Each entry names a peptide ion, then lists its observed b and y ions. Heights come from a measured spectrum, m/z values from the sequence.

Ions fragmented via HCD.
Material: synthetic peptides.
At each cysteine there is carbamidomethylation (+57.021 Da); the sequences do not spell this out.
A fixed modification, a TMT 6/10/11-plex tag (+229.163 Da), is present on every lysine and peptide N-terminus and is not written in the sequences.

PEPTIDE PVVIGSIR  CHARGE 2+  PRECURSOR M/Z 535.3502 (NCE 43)
<peak mz="175.119" i="100"/> <y1>
<peak mz="525.360" i="73"/> <b3>
<peak mz="426.291" i="49"/> <b2>
<peak mz="695.465" i="32"/> <b5>
<peak mz="782.497" i="25"/> <b6>
<peak mz="638.444" i="22"/> <b4>
<peak mz="644.409" i="18"/> <y6>
<peak mz="545.341" i="14"/> <y5>
<peak mz="432.257" i="13"/> <y4>
<peak mz="743.477" i="11"/> <y7>
<peak mz="288.203" i="9"/> <y2>
<peak mz="375.235" i="5"/> <y3>
<peak mz="327.223" i="4"/> <b1>

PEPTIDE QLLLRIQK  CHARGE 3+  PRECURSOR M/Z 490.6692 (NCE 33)
<peak mz="376.276" i="100"/> <y1>
<peak mz="504.334" i="100"/> <y2>
<peak mz="584.397" i="100"/> <b3>
<peak mz="427.295" i="71"/> <b5²⁺>
<peak mz="471.313" i="71"/> <b2>
<peak mz="617.418" i="57"/> <y3>
<peak mz="358.229" i="43"/> <b1>
<peak mz="500.347" i="29"/> <y6²⁺>
<peak mz="547.866" i="29"/> <b7²⁺>
<peak mz="697.481" i="29"/> <b4>

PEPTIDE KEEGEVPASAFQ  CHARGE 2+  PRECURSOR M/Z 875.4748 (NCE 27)
<peak mz="728.906" i="100"/> <b10²⁺>
<peak mz="802.440" i="84"/> <b11²⁺>
<peak mz="1130.646" i="58"/> <b6>
<peak mz="620.304" i="56"/> <y6>
<peak mz="693.387" i="41"/> <b9²⁺>
<peak mz="565.827" i="36"/> <b6²⁺>
<peak mz="294.145" i="27"/> <y2>
<peak mz="649.871" i="27"/> <b8²⁺>
<peak mz="1031.577" i="16"/> <b5>
<peak mz="147.076" i="14"/> <y1>
<peak mz="614.353" i="7"/> <b7²⁺>
<peak mz="719.372" i="6"/> <y7>
<peak mz="1298.736" i="6"/> <b8>
<peak mz="1456.805" i="6"/> <b10>
<peak mz="452.214" i="5"/> <y4>
<peak mz="845.513" i="5"/> <b3>
<peak mz="365.182" i="3"/> <y3>
<peak mz="716.471" i="3"/> <b2>
<peak mz="1385.768" i="3"/> <b9>
<peak mz="587.428" i="2"/> <b1>
<peak mz="902.535" i="1"/> <b4>
<peak mz="1603.873" i="1"/> <b11>